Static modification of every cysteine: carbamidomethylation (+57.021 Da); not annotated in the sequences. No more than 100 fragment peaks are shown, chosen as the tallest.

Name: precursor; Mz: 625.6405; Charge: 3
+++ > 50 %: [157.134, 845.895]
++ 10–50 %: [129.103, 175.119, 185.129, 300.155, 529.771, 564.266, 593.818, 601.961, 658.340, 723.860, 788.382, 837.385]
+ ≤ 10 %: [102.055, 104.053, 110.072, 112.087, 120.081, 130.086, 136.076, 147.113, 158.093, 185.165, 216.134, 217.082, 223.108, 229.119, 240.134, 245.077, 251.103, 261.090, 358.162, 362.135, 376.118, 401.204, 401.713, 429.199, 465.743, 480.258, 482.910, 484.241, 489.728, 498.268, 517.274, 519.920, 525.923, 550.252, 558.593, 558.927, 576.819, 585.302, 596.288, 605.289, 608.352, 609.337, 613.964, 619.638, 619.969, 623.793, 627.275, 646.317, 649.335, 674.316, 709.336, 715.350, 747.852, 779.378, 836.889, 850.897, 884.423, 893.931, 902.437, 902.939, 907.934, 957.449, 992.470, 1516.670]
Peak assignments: imm E (102.06), imm M (104.05), imm R-NH3 (112.09), a2+ (157.13), y1-NH3+ (158.09), y1+ (175.12), b2+ (185.13), int DE-CO (217.08), int LD (229.12), int DE (245.08), int EM (261.09), b3+ (300.16), int LDE (358.16), int DEM (376.12), a4+ (401.20), y6++ (401.71), b4+ (429.20), y7++ (465.74), y4+ (517.27), y12+++ (525.92), y8++ (529.77), y13+++ (564.27), y9-NH3++ (585.30), y9++ (593.82), y14+++ (601.96), precursor-H2O+++ (619.64), precursor-NH3+++ (619.97), y5+ (646.32), y10-H2O++ (649.34), y10++ (658.34), y11-NH3++ (715.35), y11++ (723.86), y12-H2O++ (779.38), y12++ (788.38), y13-H2O++ (836.89), y13-NH3++ (837.39), y13++ (845.90), b14++ (850.90), y14-NH3++ (893.93), y14++ (902.44), y14++ isotope (902.94)
Sequences that fit:
#1 ALDEMEKQQREQVDR: 99%
Modified residues: none; Molecular formula: C75H127N25O29S; Calculated mass: 1873.8952 Da; Mass error: +2.4 ppm; Explained intensity: 84%; Cleavages seen: 12 of 14; Protein match: Paraspeckle component 1 (PSPC1, Q8WXF1); Protein positions: 281-295; Observed mass: 1873.900 Da; Order taken from the database: Q12-D14

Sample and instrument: The sample is from Homo sapiens. Experimental condition: strain: K562; material: nuclear fraction; extract: total protein; method: nanoLC-MS/MS Q Exactive Plus, data-dependent. Digestion protease: trypsin. The method of fragmentation was HCD.